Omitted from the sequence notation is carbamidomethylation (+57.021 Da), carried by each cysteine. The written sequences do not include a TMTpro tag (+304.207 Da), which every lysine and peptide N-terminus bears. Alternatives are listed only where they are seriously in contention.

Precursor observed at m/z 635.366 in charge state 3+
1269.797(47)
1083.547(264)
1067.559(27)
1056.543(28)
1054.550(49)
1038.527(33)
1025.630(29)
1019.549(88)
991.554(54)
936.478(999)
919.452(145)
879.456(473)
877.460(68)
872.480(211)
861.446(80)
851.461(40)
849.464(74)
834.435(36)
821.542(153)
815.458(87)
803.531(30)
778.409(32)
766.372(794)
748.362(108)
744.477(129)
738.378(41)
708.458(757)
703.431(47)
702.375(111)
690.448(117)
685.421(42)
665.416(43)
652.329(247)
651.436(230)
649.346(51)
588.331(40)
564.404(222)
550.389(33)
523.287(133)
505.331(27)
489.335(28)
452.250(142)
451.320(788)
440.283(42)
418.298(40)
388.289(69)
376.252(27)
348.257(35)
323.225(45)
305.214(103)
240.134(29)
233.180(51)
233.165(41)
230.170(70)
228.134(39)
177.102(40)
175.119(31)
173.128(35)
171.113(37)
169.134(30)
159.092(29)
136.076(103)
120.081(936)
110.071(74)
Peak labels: y1 = 451.320 | y2 = 564.404 | y3 = 651.436 | y4 = 708.458 | y5 = 821.542 | y7 = 1025.630 | b1 = 452.250 | b2 = 523.287 | b3 = 652.329 | b4 = 766.372 | b5 = 879.456 | b6 = 936.478 | b7 = 1083.547 | y4-H2O = 690.448 | y5-H2O = 803.531 | b3-CH4SO = 588.331 | b4-CH4SO = 702.375 | b4-H2O = 748.362 | b5-CH4SO = 815.458 | b5-H2O = 861.446 | b6-CH4SO = 872.480 | b6-NH3 = 919.452 | b7-CH4SO = 1019.549 | a4 = 738.378 | a5 = 851.461 | int(LG) = 171.113 | int(NL) = 228.134 | imm F = 120.081 | cleaved tag = 305.214
Suggested sequence: M(+15.99)AENLGFLGSLK (99%)
Elemental formula: C73[13C]14H144N16[15N]4O24S
Calculated mass: 1903.0734 Da
Matched intensity: 82%
Bonds covered: 11 of 11
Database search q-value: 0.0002
Species: Rattus norvegicus

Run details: Biological source: Rattus norvegicus. Sample conditions: material: hippocampus; time: aged (70 weeks old at start); tmt mix: ethanol gavage and water gavage rats; fraction: 12. Digestion protease: trypsin. Spectrometer: Q Exactive HF.